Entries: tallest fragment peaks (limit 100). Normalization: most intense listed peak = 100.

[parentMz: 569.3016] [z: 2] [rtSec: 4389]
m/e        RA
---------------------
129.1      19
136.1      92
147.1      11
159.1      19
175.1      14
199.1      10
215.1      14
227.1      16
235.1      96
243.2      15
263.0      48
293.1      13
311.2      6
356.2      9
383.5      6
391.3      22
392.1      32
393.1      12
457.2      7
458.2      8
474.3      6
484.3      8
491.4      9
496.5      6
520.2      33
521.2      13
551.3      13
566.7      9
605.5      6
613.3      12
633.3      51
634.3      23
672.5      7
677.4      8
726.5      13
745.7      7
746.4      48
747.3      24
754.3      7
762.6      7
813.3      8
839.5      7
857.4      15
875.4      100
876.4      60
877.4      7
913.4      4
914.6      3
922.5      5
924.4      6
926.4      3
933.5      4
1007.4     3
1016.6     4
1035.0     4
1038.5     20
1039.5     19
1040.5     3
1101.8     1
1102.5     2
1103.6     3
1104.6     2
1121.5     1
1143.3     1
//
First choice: VYEILELCR (0.99)
Mass error: -1.2 ppm
Bond coverage: 7 of 8
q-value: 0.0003
Measured neutral mass: 1136.589 Da
Assignments:
875.4: y7
235.1: a2
136.1: immonium Y
876.4: y7 iso1
633.3: y5
746.4: y6
263.0: b2
520.2: y4
392.1: b3
634.3: y5 iso1
391.3: y3
1038.5: y8
857.4: y7-H2O
175.1: y1
521.2: y4 iso1
393.1: b3 iso1

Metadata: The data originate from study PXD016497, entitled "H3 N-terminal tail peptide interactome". Origin (species): Xenopus laevis. Recorded for this sample: material: egg extract; extract: biotinylated H3.3 N-terminal tail peptide pull-down, streptavidin beads. The protease here was trypsin. Data were collected with HCD fragmentation on Orbitrap Fusion. MS2 resolution: low (0.5 m/z tolerance).